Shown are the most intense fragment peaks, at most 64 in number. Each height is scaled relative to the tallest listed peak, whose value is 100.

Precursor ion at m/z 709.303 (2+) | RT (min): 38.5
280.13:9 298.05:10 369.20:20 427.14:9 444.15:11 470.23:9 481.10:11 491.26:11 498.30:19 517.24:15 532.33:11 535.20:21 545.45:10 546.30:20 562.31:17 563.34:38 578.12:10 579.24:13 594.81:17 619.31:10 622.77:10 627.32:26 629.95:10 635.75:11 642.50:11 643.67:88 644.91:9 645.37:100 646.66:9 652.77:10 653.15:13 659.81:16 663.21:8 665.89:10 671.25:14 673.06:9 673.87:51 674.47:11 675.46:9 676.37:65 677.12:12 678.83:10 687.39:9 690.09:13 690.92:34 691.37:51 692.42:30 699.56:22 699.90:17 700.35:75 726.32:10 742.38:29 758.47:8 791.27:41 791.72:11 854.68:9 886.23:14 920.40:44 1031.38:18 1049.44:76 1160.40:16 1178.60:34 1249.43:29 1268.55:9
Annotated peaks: y4 (532.33), y5 +S (619.31), y6 +G (676.37), y7 +D (791.27), y8 +E (920.40), y9 +E (1049.44), y10 +E (1178.60), y11 +A (1249.43), y12++ +P (673.87), b4 (369.20), b5 +E (498.30), b6 +E (627.32), b7 +D (742.38), b9 +GS (886.23), b12-H2O (1268.55), a5 (470.23), parent-H2O++ (700.35)
Peptide: APAEEEDGSRDEL
Confidence: confident, 99%
Mods: none; Molecular formula: C56H88N16O27; Matched intensity: 40%; Measured neutral mass: 1416.591 Da

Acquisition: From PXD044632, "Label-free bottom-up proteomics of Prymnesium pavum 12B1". Species sampled: Prymnesium parvum. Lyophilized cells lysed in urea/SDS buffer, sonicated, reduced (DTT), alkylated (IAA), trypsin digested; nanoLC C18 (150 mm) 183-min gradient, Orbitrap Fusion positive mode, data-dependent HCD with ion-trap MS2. Conditions of this sample: strain: 12B1; material: lyophilized cell pellet; extract: tryptic peptides (urea/SDS lysate). Proteins were proteolysed with trypsin. MS2 spectra: CID, acquired on Orbitrap Fusion. Fragment masses are of low resolution, good to about 0.5 m/z.